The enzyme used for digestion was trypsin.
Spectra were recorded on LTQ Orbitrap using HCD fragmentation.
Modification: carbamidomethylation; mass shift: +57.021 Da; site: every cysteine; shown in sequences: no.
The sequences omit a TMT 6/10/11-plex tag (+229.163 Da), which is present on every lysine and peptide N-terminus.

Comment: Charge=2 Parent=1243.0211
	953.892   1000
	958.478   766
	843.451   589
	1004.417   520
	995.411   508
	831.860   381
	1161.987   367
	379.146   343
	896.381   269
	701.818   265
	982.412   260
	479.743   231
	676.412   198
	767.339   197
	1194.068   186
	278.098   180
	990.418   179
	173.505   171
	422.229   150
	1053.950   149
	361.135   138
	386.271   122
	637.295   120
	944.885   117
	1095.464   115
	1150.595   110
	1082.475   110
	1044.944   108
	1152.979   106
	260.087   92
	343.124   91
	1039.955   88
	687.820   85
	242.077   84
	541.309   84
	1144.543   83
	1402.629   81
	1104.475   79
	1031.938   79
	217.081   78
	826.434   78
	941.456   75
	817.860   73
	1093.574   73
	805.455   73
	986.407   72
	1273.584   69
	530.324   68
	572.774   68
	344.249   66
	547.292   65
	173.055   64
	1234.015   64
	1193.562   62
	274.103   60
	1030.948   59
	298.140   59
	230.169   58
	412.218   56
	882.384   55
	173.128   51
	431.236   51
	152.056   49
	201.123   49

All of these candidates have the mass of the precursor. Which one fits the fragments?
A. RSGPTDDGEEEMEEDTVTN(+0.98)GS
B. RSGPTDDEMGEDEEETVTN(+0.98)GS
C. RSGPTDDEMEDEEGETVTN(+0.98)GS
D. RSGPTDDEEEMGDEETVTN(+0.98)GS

RSGPTDDGEEEMEEDTVTN(+0.98)GS, labeled A. Tally of matched b and y ions: 19 for A, 11 for B, 11 for C and 12 for D.

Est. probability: 99%
Fragment assignments: {"int. DG": 173.055, "int. TV-CO": 173.128, "int. TV": 201.123, "int. TD": 217.081, "whole tag": 230.169, "y3-H2O": 260.087, "int. TN(+0.98)G": 274.103, "y3": 278.098, "y4-H2O": 361.135, "y4": 379.146, "b1": 386.271, "b3": 530.324, "b10²⁺": 637.295, "b11²⁺": 701.818, "b12²⁺": 767.339, "b13²⁺": 831.860, "b6": 843.451, "b14²⁺": 896.381, "b7-NH3": 941.456, "b15-H2O²⁺": 944.885, "b15²⁺": 953.892, "b7": 958.478, "b16-H2O²⁺": 995.411, "b16²⁺": 1004.417, "b17-H2O²⁺": 1044.944, "b17²⁺": 1053.950, "b18-H2O²⁺": 1095.464, "b18²⁺": 1104.475, "b9": 1144.543, "b19-H2O²⁺": 1152.979, "b19²⁺": 1161.987, "parent-H2O²⁺": 1234.015, "b10": 1273.584, "b11": 1402.629}